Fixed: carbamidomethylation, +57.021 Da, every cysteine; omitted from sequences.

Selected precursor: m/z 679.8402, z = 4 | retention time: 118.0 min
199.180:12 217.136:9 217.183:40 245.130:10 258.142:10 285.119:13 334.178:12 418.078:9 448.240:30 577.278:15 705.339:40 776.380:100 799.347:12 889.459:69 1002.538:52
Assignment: LGYFDEMKESLSQSVILAQETAEK, 90%
Modified residues: none | Explained intensity: 75% | Organism: Streptococcus mutans | Precursor neutral mass: 2715.332 Da | Stretches of unproven order: L1-Y3, F4-V15, T21-K24
Peaks accounted for:
199.180 12 ?
217.136 9 ?
217.183 40 ?
245.130 10 ?
258.142 10 y2-H2O
285.119 13 ?
334.178 12 b3
418.078 9 ?
448.240 30 y4
577.278 15 y5
705.339 40 y6
776.380 100 y7
799.347 12 ?
889.459 69 y8
1002.538 52 y9

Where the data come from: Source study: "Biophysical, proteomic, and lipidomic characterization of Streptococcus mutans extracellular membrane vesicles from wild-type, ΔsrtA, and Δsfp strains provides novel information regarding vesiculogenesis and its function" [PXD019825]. The specimen is from Streptococcus mutans serotype C. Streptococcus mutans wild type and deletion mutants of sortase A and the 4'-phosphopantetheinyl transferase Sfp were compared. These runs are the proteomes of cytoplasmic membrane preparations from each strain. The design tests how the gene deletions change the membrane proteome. Sample conditions: material: cytoplasmic membrane; medium: Terleckyj defined medium; genotype: sfp deletion. Digestion: trypsin. Acquisition instrument: Q Exactive HF.